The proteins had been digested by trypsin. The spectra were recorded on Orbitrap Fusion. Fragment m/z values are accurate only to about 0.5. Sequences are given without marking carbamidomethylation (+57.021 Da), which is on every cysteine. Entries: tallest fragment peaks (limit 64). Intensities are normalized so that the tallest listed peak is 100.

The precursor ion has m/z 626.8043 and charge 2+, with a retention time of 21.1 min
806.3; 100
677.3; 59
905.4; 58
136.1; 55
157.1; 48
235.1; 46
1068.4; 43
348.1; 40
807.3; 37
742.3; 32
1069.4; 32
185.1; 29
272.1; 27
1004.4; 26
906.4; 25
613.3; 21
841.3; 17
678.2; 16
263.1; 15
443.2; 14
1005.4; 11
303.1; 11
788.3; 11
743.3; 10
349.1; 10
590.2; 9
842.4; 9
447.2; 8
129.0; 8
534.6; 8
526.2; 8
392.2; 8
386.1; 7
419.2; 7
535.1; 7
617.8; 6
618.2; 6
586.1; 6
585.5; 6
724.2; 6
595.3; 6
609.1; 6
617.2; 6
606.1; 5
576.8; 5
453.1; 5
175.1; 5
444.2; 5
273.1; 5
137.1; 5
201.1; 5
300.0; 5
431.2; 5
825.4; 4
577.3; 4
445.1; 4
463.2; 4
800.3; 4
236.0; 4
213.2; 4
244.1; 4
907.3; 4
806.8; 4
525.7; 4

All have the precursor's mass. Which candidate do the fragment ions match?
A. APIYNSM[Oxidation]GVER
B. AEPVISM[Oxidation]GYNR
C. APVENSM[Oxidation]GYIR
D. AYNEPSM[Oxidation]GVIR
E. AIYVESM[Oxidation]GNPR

(E)

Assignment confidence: secure
Interpreted peaks: 806.3 [y7], 677.3 [y6], 905.4 [y8], 136.1 [Y immonium], 157.1 [a2], 1068.4 [y9], 348.1 [b3], 1069.4 [y9 M+1], 185.1 [b2], 272.1 [y2], 906.4 [y8 M+1], 678.2 [y6 M+1], 443.2 [y4], 788.3 [y7-18], 590.2 [y5], 447.2 [b4], 534.6 [y9^2], 386.1 [y3], 419.2 [a4], 617.8 [precursor-18^2], 175.1 [y1], 444.2 [y4 M+1]